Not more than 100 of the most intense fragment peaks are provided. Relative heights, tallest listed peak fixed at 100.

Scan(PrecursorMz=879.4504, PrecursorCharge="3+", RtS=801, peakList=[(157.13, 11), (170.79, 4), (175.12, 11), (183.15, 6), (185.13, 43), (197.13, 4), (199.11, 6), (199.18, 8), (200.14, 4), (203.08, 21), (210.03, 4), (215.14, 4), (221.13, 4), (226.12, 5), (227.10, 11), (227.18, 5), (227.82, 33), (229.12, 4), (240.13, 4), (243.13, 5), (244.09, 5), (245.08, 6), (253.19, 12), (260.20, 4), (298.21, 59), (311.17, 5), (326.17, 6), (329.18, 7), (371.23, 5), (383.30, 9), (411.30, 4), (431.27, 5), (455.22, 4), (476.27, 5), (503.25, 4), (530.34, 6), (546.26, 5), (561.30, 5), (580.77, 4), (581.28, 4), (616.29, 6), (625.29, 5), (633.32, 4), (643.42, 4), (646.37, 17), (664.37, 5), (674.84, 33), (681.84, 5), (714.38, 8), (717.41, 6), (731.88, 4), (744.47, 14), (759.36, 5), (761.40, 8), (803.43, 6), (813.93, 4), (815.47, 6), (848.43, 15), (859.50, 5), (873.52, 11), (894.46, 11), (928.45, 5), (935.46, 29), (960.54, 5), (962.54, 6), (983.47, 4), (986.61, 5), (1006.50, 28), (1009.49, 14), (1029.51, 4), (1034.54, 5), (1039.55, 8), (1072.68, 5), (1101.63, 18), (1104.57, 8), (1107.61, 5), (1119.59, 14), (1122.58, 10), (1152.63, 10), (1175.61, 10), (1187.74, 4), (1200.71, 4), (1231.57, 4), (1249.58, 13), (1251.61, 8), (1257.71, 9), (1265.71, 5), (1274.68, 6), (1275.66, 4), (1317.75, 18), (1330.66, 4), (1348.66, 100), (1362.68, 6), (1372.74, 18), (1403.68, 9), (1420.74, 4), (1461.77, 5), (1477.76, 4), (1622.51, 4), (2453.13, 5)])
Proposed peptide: YLAGHSLGEYSALVAANAMTLADAVK, probability 0.90
Precursor error: -0.8 ppm | Explained intensity: 9% | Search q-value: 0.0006 | Observed mass: 2635.329 Da
Assigned peaks:
546.26,b10²⁺
580.77,b11-H2O²⁺
616.29,b12-H2O²⁺
625.29,b12²⁺
681.84,b13²⁺
717.41,y7
928.45,b9
1104.57,y11
1175.61,y12
1231.57,b12-H2O
1249.58,b12
1274.68,y13
1362.68,b13
Likely interfering peptide: IEKFDAVENIDEIIASSDGIMVAR/3 at m/z 879.11, with y1 175.12, b2 243.13, b3 371.23, y4 476.27, b5 633.32, y6 646.37, y7 761.40, b7 803.43, y8 848.43, y9 935.46, y10 1006.50, y11 1119.59

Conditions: Proteolytic enzyme: trypsin. Run on Orbitrap Exploris 240.